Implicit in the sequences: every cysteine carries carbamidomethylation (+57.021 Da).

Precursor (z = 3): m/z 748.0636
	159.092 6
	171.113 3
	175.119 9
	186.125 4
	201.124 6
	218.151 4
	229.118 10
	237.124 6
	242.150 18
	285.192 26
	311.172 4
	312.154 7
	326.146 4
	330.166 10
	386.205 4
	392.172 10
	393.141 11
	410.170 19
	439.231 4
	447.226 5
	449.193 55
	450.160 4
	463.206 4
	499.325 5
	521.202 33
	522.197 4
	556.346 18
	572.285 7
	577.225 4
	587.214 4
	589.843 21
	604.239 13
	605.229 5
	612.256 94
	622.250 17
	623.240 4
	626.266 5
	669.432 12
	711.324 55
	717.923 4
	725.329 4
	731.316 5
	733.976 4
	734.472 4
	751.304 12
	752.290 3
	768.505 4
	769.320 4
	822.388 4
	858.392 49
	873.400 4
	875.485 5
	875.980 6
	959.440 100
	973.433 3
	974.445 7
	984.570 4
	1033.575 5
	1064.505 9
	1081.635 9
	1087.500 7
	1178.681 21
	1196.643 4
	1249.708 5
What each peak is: y2 +AK (218.151); y5 +PAL (499.325); y6 +G (556.346); y7 +L (669.432); y8 +V (768.505); y10 +SE (984.570); y11 +P (1081.635); y12 +P (1178.681); y12(2+) (589.843); y13 +A (1249.708); y15(2+) +GK (717.923); y17(2+) +WE (875.485); b2 +LD (229.118); b3 +T (330.166); b9 (1064.505); b3-H2O (312.154); b10-H2O(2+) (572.285); a2 (201.124); imm. W (159.092); y17(2+) M+1 (875.980)
Candidate: LDTYWEGKAPPSEVLGPALAK
Conf.: 0.99
Next best: none in contention
Calculated mass: 2241.1681 Da; Precursor mass error: +0.4 ppm; Cleavages seen: 13 of 20; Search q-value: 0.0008; Protein: Uncharacterized protein (Esi_0121_0043, D8LDP4); Position in protein: 48-68; Measured neutral mass: 2241.169 Da; Termini: one end was not made by the enzyme; Order not fixed by the main ion series: L1-D2, W5-E6, G7-K8, S12-E13, P17-L19, A20-K21

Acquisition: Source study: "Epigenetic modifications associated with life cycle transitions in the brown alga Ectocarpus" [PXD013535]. The biological material was derived from Ectocarpus siliculosus. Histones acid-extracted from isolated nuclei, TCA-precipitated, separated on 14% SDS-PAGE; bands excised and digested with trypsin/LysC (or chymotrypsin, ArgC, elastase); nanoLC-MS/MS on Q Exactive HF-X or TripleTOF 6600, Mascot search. Recorded for this sample: strain: Ec32; material: histones from isolated nuclei; extract: acid-extracted histones, SDS-PAGE gel band, protease digest. Proteolytic enzyme: trypsin. How were the spectra acquired? On Q Exactive HF-X, using HCD.